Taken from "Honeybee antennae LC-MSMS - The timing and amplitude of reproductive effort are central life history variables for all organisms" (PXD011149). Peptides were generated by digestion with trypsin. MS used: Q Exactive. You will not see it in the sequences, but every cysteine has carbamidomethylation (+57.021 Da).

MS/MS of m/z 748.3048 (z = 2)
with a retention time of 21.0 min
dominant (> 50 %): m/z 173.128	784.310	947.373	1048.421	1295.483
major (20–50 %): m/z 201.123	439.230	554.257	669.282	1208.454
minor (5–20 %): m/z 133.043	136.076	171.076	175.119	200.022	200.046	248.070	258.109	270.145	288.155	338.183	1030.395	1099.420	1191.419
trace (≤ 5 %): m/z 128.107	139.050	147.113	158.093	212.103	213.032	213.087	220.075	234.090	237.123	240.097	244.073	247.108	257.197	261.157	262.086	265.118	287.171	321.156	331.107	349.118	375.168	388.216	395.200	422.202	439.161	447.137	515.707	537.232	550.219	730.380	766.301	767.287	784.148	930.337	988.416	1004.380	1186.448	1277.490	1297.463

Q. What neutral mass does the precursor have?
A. Neutral mass = 2 × (m/z − 1.00728) = 1494.595 Da.

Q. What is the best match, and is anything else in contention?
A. SLSCTYDDDTYR (0.99)

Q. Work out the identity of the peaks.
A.
| m/z | ion |
|---|---|
| 133.043 | C(cam) immonium |
| 136.076 | Y immonium |
| 158.093 | y1-NH3 |
| 173.128 | a2 |
| 175.119 | y1 |
| 201.123 | b2 |
| 220.075 | SC-CO internal |
| 234.090 | CT-CO internal |
| 237.123 | TY-CO internal |
| 244.073 | CT-H2O internal |
| 247.108 | TY-H2O internal |
| 248.070 | SC internal |
| 262.086 | CT internal |
| 265.118 | TY internal |
| 270.145 | b3-H2O |
| 288.155 | b3 |
| 321.156 | y2-NH3 |
| 331.107 | SCT-H2O internal |
| 338.183 | y2 |
| 349.118 | SCT internal |
| 422.202 | y3-NH3 |
| 439.230 | y3 |
| 447.137 | DDDT internal |
| 515.707 | y8-H2O(2+) |
| 537.232 | y4-NH3 |
| 554.257 | y4 |
| 669.282 | y5 |
| 766.301 | y6-H2O |
| 767.287 | y6-NH3 |
| 784.310 | y6 |
| 947.373 | y7 |
| 1048.421 | y8 |
| 1191.419 | y9-NH3 |
| 1208.454 | y9 |
| 1295.483 | y10 |

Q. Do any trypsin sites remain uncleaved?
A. It has none.

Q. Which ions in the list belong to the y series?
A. y1, y2, y3, y4, y5, y6, y7, y8, y9 and y10.